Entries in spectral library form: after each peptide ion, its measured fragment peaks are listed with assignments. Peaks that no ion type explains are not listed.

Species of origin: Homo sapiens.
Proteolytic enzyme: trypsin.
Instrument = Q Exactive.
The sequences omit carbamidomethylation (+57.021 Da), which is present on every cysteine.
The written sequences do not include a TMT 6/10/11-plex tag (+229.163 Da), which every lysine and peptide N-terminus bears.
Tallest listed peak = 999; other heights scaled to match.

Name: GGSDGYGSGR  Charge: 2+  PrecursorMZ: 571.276
112.087 140 Imm-R-NH3
136.075 473 Imm-Y
145.060 49 internal GS
158.092 338 y1-NH3
175.119 353 y1
193.097 95 internal GY-CO
215.113 144 y2-NH3
221.091 78 internal GY
230.169 259 tag ion
232.140 59 y2
259.196 34 a1
287.191 40 b1
302.145 60 y3-NH3
316.217 32 a2
359.167 81 y4-NH3
376.194 98 y4
403.249 73 a3
431.244 66 b3
522.230 28 y5-NH3
546.270 577 b4
562.269 41 parent-H2O^2+
578.266 80 y6-H2O
579.251 43 y6-NH3
596.277 999 y6
603.292 552 b5
694.274 32 y7-NH3
738.359 219 a6
766.355 118 b6
823.377 110 b7
882.414 54 a8
910.410 74 b8
Estimated confidence: 0.99

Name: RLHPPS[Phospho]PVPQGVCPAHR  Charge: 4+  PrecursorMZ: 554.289
110.071 627 Imm-H
112.087 82 Imm-R-NH3
133.043 174 Imm-C(cam)
158.092 60 y1-NH3
175.119 418 y1
230.170 999 tag ion
240.637 99 y4^2+
283.140 180 internal PQG
295.151 69 y2-NH3
318.710 214 b3^2+
367.236 212 b4^2+
383.214 84 y3
386.270 92 b1
450.274 417 b6-H3PO4^2+
463.241 69 y4-NH3
480.267 388 y4
482.327 61 b2-NH3
498.801 89 b7-H3PO4^2+
548.334 102 b8-H3PO4^2+
597.324 88 b8^2+
608.419 76 a3
619.388 79 b3-NH3
636.413 249 b3
640.297 234 y5
796.385 142 y7
Estimated confidence: 0.99

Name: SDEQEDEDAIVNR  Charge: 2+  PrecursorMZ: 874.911
112.086 103 Imm-R-NH3
157.108 65 y1-H2O
158.092 218 y1-NH3
175.118 999 y1
230.169 358 tag ion
272.135 94 y2-NH3
289.162 57 y2
317.202 56 b1
429.198 53 internal EDAI
432.226 155 b2
533.275 52 a3
561.270 148 b3
572.350 321 y5
689.330 91 b4
816.422 98 y7
933.396 84 b6
1177.464 87 b8
Estimated confidence: 0.99